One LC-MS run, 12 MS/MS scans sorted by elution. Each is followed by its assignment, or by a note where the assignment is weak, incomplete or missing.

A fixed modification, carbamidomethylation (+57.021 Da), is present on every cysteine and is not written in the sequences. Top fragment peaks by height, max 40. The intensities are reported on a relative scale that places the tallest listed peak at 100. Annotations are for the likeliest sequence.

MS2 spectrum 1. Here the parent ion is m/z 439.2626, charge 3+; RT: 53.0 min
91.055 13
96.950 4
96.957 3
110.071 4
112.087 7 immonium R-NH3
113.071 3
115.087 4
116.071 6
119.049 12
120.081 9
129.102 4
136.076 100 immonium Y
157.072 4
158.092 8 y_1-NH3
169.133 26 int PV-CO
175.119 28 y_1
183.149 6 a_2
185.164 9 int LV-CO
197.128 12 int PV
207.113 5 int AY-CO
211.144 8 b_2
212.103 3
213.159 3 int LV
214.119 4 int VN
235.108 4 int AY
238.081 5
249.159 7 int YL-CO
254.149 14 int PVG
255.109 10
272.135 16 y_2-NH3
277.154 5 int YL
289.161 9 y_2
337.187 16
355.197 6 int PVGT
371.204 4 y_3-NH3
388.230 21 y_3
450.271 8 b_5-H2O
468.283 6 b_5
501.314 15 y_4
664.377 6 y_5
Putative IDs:
1) LPVGTIAYLVNR: 0.98
Monoisotopic mass: 1314.7660 Da
Explained intensity: 77%
Order taken from the database: L1-P2, V3-T5, I6-A7

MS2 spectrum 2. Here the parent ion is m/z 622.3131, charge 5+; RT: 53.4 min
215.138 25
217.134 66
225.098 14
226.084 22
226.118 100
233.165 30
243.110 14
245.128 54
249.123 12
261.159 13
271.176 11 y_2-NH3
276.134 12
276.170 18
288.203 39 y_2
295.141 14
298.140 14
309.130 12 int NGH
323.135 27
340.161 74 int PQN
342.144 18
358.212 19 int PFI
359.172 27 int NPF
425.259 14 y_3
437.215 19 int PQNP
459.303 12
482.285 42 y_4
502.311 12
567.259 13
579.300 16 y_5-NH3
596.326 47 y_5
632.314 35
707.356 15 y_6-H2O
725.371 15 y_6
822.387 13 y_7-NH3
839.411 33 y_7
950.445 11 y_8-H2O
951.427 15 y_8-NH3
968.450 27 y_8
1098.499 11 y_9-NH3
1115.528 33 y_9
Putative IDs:
1) SDPQNPFIFKSNKFQTLFENENGHIR: 0.90
Monoisotopic mass: 3106.5261 Da
Explained intensity: 49%
Order taken from the database: S1-L17, I25-R26

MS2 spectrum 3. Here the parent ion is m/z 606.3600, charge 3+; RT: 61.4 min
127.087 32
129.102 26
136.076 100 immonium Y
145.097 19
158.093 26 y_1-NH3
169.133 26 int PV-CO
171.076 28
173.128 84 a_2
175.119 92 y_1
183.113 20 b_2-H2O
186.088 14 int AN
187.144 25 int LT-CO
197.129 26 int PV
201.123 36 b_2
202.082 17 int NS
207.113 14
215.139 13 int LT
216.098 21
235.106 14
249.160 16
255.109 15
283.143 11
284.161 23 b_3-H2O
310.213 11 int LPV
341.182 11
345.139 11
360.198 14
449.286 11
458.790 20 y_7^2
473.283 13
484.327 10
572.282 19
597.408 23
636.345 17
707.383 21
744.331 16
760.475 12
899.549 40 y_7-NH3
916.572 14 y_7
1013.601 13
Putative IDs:
1) ISTANSLTLPVLRYLR: 0.60

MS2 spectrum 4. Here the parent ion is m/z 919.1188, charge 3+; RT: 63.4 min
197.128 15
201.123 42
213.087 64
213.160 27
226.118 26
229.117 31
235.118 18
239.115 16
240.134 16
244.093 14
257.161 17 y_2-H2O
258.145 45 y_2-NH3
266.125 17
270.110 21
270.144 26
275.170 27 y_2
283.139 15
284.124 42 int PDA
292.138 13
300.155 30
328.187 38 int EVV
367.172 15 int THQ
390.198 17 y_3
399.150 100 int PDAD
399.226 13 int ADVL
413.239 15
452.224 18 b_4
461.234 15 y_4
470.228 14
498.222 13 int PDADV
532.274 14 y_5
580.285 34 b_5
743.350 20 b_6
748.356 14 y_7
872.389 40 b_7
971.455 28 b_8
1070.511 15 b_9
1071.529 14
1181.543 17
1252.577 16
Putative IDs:
1) NVTHQYEVVPDADVLDVLDTAADQK: 0.90
Monoisotopic mass: 2754.3348 Da
Explained intensity: 53%
Order taken from the database: N1-H4, P10-L18, D19-T20, Q24-K25

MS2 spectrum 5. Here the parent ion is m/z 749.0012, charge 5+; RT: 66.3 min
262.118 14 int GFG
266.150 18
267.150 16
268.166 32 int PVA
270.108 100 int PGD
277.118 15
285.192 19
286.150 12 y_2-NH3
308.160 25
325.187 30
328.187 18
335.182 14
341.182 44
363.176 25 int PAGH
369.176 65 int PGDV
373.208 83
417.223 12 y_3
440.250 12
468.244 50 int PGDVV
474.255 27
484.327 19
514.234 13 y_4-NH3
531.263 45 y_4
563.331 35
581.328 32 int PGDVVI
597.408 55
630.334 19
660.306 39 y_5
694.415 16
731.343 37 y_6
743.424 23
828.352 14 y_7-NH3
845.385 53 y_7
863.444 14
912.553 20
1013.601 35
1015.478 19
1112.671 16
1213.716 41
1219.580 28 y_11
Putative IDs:
1) LSPGDVVIIPAGHPVAISASSNLNLVGFGINAENNQR: 0.60

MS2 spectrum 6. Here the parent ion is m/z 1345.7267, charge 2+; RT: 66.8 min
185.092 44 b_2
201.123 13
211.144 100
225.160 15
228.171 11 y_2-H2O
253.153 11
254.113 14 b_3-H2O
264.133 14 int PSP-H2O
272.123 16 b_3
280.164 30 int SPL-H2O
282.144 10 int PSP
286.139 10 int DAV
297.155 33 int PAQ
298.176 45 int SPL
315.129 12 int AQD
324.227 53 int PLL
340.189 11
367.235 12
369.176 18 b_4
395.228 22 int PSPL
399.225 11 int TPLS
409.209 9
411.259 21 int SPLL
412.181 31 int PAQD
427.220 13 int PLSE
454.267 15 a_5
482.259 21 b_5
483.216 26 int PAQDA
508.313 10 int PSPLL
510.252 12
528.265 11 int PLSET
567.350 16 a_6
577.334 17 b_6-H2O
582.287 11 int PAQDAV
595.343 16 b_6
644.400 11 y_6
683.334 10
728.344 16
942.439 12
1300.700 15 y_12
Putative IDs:
1) SPSPLLLPAQDAVTPLSETEAVDLVK: 0.90
Monoisotopic mass: 2689.4426 Da
Explained intensity: 72%
Order taken from the database: S1-P2, L7-T14, P15-E20, A21-K26

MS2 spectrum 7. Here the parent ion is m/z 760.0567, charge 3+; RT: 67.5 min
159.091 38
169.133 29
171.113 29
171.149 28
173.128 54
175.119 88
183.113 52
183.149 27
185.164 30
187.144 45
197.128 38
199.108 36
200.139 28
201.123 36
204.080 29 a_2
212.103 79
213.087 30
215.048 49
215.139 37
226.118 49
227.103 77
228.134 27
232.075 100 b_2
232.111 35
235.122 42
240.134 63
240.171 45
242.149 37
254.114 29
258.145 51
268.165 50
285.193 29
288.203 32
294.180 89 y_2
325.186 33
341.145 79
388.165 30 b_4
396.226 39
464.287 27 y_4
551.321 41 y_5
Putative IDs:
1) ACVGIGGPENYPGIQTLSGLFK: 0.60

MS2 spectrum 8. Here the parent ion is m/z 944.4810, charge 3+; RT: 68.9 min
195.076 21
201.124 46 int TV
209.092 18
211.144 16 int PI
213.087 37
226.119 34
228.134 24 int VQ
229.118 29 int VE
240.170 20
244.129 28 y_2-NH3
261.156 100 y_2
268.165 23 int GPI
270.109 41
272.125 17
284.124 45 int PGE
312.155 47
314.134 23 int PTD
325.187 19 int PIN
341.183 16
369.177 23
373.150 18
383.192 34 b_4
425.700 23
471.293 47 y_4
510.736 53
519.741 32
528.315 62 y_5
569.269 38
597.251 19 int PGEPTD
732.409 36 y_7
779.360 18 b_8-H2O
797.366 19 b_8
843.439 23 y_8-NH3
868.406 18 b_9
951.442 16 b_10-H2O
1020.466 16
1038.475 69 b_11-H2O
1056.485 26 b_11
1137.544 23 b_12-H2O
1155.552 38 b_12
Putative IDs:
1) VPGEPTDTATSVVETVTSTVQGFGPINK: 0.90
Monoisotopic mass: 2830.4236 Da
Explained intensity: 64%
Order taken from the database: V1-E4, P5-T8, T10-S11, V13-Q21, G22-F23, P25-I26, N27-K28

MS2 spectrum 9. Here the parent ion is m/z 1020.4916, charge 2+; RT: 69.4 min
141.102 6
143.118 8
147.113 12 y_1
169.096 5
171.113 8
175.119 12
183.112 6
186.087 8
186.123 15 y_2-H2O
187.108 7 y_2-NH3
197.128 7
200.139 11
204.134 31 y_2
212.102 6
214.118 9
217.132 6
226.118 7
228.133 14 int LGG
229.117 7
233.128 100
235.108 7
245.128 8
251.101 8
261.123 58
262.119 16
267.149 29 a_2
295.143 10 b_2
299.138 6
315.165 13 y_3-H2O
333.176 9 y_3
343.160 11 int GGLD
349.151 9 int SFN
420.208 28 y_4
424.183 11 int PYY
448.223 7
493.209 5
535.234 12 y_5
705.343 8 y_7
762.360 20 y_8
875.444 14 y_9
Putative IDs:
1) FFPYYSFNVLGGLDSEGK: 0.99
Monoisotopic mass: 2038.9676 Da
Explained intensity: 44%
Order taken from the database: P3-V9, G12-L13

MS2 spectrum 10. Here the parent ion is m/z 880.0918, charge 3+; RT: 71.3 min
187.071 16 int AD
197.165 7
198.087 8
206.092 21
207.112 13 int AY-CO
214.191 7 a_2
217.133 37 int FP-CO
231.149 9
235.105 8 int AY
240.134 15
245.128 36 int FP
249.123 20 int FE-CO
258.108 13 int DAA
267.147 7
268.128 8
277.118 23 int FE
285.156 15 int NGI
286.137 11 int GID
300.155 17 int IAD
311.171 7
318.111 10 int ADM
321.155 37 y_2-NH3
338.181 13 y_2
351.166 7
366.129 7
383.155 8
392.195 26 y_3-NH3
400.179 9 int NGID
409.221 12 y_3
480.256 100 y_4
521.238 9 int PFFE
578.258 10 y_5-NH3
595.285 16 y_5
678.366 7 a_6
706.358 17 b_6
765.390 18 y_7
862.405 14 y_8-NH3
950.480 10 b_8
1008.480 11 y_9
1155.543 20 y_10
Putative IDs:
1) KIADMFPFFEGTVFENGIDAAYR: 0.90
Monoisotopic mass: 2637.2574 Da
Explained intensity: 84%
Order taken from the database: K1-F6, P7-F8, F9-V13, E15-N16, G17-I18, Y22-R23

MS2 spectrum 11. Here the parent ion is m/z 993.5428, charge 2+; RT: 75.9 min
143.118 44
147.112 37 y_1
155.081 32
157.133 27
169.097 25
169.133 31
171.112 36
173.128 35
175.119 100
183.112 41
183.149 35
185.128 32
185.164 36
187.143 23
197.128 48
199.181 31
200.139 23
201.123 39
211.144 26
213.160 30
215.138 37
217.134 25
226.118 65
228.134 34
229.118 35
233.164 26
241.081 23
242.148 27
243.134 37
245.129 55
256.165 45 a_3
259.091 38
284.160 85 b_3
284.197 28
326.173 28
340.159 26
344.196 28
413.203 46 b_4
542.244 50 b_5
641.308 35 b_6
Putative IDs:
1) (ac)-AGIEEVELLGSVGSPFVIK: 0.90
Monoisotopic mass: 1985.0721 Da
Explained intensity: 20%
Order taken from the database: A1-I3, E7-I18

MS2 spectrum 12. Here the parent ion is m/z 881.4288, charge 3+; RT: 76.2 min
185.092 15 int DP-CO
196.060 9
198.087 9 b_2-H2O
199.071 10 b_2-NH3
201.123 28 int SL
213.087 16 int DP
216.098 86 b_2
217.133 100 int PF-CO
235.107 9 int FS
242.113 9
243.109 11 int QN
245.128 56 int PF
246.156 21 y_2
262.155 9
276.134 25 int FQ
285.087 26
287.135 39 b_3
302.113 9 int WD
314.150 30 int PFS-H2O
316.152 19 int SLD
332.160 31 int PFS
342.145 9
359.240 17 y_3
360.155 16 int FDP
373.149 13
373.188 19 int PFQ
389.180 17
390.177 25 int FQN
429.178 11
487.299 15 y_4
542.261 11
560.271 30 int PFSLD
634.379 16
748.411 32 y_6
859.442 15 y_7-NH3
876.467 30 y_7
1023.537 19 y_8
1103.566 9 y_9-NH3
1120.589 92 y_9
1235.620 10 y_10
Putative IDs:
1) TNAFDPFSLDLWDPFQNFQLAR: 0.99
Monoisotopic mass: 2641.2601 Da
Explained intensity: 87%
Order taken from the database: T1-N2, F4-W12, N17-F18, A21-R22

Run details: Digestion protease: trypsin. Fragmentation by HCD.